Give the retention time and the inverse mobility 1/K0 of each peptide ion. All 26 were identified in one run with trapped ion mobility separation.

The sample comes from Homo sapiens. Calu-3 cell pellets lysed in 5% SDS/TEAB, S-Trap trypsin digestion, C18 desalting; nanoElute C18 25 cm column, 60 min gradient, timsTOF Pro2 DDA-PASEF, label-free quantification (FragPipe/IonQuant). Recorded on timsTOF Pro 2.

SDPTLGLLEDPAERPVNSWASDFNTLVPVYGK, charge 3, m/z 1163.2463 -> 1/K0 1.139, RT 52.9 min
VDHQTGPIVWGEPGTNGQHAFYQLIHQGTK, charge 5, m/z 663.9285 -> 1/K0 0.966, RT 40.3 min
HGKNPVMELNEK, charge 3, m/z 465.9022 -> 1/K0 0.792, RT 13.7 min
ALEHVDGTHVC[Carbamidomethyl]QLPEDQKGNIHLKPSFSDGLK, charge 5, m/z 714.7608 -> 1/K0 0.959, RT 31.5 min
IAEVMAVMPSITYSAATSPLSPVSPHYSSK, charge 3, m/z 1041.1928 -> 1/K0 1.208, RT 48.3 min
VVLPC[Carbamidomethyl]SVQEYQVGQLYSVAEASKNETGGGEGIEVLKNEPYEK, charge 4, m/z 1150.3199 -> 1/K0 1.311, RT 45.5 min
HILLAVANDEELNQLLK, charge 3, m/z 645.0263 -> 1/K0 0.964, RT 46.1 min
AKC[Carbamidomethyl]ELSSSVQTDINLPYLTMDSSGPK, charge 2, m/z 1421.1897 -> 1/K0 1.425, RT 43.8 min
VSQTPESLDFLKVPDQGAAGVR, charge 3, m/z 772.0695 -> 1/K0 1.001, RT 41.1 min
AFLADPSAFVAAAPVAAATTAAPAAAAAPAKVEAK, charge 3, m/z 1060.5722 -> 1/K0 1.310, RT 47.6 min
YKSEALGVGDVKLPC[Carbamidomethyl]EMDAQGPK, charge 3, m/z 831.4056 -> 1/K0 0.988, RT 35.6 min
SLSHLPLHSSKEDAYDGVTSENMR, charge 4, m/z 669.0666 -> 1/K0 0.953, RT 26.2 min
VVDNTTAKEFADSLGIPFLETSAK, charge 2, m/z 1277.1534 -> 1/K0 1.394, RT 50.3 min
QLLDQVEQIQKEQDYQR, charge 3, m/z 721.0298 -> 1/K0 0.918, RT 36.2 min
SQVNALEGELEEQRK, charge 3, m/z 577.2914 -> 1/K0 0.858, RT 27.7 min
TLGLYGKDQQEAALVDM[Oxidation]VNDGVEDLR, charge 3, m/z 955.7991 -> 1/K0 1.115, RT 43.7 min
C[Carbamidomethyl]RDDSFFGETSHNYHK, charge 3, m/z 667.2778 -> 1/K0 0.924, RT 17.0 min
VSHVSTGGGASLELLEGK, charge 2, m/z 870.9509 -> 1/K0 1.079, RT 32.0 min
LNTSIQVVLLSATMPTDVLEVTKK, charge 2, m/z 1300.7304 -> 1/K0 1.490, RT 52.3 min
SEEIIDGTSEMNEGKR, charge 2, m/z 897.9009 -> 1/K0 1.124, RT 22.2 min
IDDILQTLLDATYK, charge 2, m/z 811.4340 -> 1/K0 1.063, RT 55.1 min
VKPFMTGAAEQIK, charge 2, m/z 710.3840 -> 1/K0 0.977, RT 25.4 min
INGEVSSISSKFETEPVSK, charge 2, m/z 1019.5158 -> 1/K0 1.296, RT 31.8 min
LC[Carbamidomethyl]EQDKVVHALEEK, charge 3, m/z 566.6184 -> 1/K0 0.859, RT 23.7 min
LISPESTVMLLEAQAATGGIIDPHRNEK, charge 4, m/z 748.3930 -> 1/K0 0.950, RT 49.6 min
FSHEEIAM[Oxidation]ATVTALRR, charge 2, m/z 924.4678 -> 1/K0 1.219, RT 29.4 min